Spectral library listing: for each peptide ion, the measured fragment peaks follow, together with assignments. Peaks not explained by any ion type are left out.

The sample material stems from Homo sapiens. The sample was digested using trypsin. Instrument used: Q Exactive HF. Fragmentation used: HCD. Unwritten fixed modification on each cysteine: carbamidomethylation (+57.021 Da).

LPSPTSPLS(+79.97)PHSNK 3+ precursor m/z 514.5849
<pre>
129.103|0.60 = y1-H2O+
147.113|0.25 = y1+
183.150|0.67 = a2+
211.145|0.57 = b2+
268.130|0.41 = internal SPT-H2O
286.141|0.28 = internal SPT
291.654|0.43 = y5++
298.177|0.38 = b3+
326.165|0.23 = y6-H3PO4++
348.189|0.29 = y3+
431.234|0.40 = y8-H3PO4++
474.750|0.24 = y9-H3PO4++
565.299|0.23 = b6-H2O+
573.801|1.00 = y11-H3PO4++
582.302|0.26 = y5+
617.317|0.37 = y12-H3PO4++
617.819|0.52 = y12-H3PO4++ isotope
622.788|0.29 = y11++
861.461|0.64 = y8-H3PO4+
948.492|0.21 = y9-H3PO4+
949.495|0.22 = y9-H3PO4+ isotope
959.436|0.25 = y8+
</pre>
Match confidence: secure, 99%

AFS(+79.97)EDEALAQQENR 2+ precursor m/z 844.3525
<pre>
120.081|0.19 = immonium F
175.120|0.22 = y1+
191.119|0.19 = a2+
289.163|0.23 = y2+
418.206|0.19 = y3+
532.206|0.18 = b5-H3PO4+
546.265|0.42 = y4+
661.248|0.22 = b6-H3PO4+
674.324|0.53 = y5+
732.285|0.29 = b7-H3PO4+
745.361|1.00 = y6+
858.447|0.44 = y7+
929.484|0.34 = y8+
</pre>
Match confidence: secure, 99%

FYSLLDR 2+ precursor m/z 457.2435
<pre>
120.081|0.91 = immonium F
136.076|1.00 = immonium Y
158.092|0.07 = y1-NH3+
173.129|0.09 = internal SL-CO
175.119|0.47 = y1+
201.124|0.08 = internal SL
273.119|0.06 = y2-NH3+
283.144|0.38 = a2+
386.202|0.05 = y3-NH3+
403.229|0.07 = y3+
516.316|0.09 = y4+
603.346|0.68 = y5+
766.408|0.17 = y6+
</pre>
Match confidence: secure, 99%

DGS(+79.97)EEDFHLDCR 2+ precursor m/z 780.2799
<pre>
175.120|0.23 = y1+
242.078|0.12 = b3-H3PO4+
335.151|1.00 = y2+
371.121|0.16 = b4-H3PO4+
450.178|0.24 = y3+
563.262|0.27 = y4+
700.322|0.25 = y5+
847.391|0.20 = y6+
1127.428|0.11 = b10-H3PO4+
</pre>
Match confidence: secure, 99%